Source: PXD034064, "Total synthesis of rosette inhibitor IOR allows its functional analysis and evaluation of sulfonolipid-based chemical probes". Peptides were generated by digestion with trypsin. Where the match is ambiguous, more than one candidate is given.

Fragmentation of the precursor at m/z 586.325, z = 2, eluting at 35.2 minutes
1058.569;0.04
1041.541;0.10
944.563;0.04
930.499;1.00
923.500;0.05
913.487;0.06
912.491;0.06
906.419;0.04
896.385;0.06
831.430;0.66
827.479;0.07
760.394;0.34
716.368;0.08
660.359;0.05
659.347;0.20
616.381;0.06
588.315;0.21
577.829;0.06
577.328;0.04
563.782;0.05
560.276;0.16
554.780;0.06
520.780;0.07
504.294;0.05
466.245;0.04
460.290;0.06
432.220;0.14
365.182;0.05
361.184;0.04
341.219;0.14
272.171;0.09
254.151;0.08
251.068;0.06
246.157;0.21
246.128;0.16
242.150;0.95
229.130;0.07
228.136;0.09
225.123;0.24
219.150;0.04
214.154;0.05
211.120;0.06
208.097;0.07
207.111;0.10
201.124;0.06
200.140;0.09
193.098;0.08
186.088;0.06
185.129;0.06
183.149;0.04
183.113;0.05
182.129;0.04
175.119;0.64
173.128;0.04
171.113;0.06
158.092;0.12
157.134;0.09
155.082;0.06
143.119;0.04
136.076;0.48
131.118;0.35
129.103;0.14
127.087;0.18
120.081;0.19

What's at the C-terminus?
R = arginine.

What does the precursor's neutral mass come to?
1170.635 Da, calculated as (m/z − 1.00728) × 2.

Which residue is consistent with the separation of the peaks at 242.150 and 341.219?
Measured gap 99.069 versus residue mass 99.068: a match to valine (V).

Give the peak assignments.
175.12 y(1) +R, 246.16 y(2) +A, 432.22 y(4) +GE, 560.28 y(5) +Q, 659.35 y(6) +V, 760.39 y(7) +T, 831.43 y(8) +A, 930.50 y(9) +V, 242.15 b(2) +IQ, 341.22 b(3) +V, 158.09 y(1)-NH3, 229.13 y(2)-NH3, 912.49 y(9)-H2O, 1041.54 y(10)-NH3, 520.78 y(10)-H2O^2, 225.12 b(2)-NH3, 214.15 a(2), 143.12 VA-CO internal, 171.11 VA internal, 173.13 TV-CO internal, 183.11 TV-H2O internal, 186.09 QG internal, 200.14 QV-CO internal, 201.12 TV internal, 228.14 QV internal, 913.49 y(9)-H2O+i

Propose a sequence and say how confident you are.
IQVATVQGEAR (almost certain, 99%)

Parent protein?
Nicotinate-nucleotide pyrophosphorylase [carboxylating] (PTSG_00698, F2TX82, Salpingoeca rosetta), residues 93 to 103.